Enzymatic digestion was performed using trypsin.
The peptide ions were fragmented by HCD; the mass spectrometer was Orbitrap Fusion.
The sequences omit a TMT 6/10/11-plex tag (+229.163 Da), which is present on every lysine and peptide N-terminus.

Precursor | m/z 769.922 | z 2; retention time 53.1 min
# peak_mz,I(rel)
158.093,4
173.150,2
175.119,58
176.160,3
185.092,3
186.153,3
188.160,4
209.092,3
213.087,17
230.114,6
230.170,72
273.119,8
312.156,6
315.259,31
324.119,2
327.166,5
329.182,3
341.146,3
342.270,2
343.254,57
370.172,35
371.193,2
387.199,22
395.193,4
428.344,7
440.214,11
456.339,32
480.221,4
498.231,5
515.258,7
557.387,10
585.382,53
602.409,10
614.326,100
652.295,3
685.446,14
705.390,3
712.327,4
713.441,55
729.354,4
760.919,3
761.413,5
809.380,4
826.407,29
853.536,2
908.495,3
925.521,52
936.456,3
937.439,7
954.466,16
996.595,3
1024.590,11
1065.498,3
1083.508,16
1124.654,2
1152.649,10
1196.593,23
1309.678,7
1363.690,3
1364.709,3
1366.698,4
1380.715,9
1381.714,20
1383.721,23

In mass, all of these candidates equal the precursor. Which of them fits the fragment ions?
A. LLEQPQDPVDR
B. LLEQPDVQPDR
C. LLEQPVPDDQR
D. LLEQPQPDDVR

B

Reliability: 0.99
Assignments: 614.326 = y5+, 230.170 = intact tag, 175.119 = y1+, 343.254 = b1+, 713.441 = b4+, 585.382 = b3+, 925.521 = b6+, 370.172 = y3-NH3+, 456.339 = b2+, 315.259 = a1+, 826.407 = y7+, 1196.593 = y10+, 387.199 = y3+, 213.087 = internal-PD, 954.466 = y8+, 1083.508 = y9+, 685.446 = a4+, 440.214 = internal-QPDV, 1024.590 = b7+, 1152.649 = b8+, 557.387 = a3+, 273.119 = y2-NH3+, 937.439 = y8-NH3+, 515.258 = y4+, 428.344 = a2+, 312.156 = internal-PDV, 761.413 = p-NH3++, 498.231 = y4-NH3+, 729.354 = y6+, 158.093 = y1-NH3+, 712.327 = y6-NH3+, 809.380 = y7-NH3+, 996.595 = a7+, 936.456 = y8-H2O+, 908.495 = b6-NH3+, 341.146 = internal-QPD, 185.092 = internal-PD-CO, 652.295 = internal-PDVQPD, 1065.498 = y9-H2O+, 760.919 = p-H2O++, 371.193 = internal-LEQ, 1124.654 = a8+